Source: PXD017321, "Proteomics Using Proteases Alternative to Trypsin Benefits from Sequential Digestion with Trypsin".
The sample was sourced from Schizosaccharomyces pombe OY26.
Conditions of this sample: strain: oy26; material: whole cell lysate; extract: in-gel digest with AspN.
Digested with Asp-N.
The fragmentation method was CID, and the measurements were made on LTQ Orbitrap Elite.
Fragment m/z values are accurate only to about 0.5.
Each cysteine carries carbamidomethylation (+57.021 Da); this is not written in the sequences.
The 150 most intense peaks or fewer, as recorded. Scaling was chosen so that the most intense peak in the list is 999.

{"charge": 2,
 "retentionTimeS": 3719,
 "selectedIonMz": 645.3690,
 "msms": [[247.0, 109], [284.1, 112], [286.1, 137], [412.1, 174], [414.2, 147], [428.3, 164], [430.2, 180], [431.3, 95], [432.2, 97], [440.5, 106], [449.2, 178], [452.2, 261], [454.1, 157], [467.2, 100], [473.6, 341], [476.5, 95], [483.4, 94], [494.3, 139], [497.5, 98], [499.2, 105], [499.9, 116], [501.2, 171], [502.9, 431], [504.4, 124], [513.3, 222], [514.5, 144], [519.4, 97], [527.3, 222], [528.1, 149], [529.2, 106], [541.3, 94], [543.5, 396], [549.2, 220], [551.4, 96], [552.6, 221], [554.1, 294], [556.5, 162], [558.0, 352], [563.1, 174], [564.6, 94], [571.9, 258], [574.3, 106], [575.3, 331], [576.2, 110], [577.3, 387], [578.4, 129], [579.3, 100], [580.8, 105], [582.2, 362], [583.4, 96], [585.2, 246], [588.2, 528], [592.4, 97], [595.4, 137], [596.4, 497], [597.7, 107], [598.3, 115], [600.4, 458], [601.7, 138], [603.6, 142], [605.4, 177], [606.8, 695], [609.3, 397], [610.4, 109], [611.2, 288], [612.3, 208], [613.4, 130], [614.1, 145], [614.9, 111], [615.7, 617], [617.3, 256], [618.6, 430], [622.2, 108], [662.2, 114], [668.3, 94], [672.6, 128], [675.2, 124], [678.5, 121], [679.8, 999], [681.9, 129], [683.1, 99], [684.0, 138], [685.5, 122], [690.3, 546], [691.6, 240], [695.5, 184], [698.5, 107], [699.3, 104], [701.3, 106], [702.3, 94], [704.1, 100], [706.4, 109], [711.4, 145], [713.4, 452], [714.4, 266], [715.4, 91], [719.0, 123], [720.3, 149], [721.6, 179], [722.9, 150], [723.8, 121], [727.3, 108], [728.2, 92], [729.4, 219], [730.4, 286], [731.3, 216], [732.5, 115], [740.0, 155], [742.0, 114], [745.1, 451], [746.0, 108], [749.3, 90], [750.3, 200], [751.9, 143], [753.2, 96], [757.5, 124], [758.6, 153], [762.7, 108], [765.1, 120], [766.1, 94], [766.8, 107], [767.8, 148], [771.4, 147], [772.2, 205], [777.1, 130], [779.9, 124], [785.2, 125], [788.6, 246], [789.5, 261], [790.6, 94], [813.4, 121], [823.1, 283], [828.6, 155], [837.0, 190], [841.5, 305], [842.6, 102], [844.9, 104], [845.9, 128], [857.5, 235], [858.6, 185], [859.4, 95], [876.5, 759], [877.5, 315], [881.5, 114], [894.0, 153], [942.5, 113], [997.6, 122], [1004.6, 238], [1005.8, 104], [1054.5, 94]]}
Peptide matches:
  DAVKSVLKTTVE [high]
Modifications: none
Chemical formula: C56H100N14O20
Calculated mass: 1288.7238 Da
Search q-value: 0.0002
From protein: 3-hydroxy-3-methylglutaryl-coenzyme A reductase (hmg1, Q10283)
Protein positions: 870-881
Organism: Schizosaccharomyces pombe
Observed mass: 1288.723 Da
Residues whose order the peaks leave open: D1-V3, V11-E12
What each peak is: 247.0 y2+, 286.1 b3+, 414.2 b4+, 449.2 y4+, 501.2 b5+, 502.9 y9++, 577.3 y5+, 578.4 y5+ isotope, 600.4 b6+, 690.3 y6+, 713.4 b7+, 714.4 b7+ isotope, 789.5 y7+, 790.6 y7+ isotope, 841.5 b8+, 842.6 b8+ isotope, 876.5 y8+, 877.5 y8+ isotope, 942.5 b9+, 1004.6 y9+, 1005.8 y9+ isotope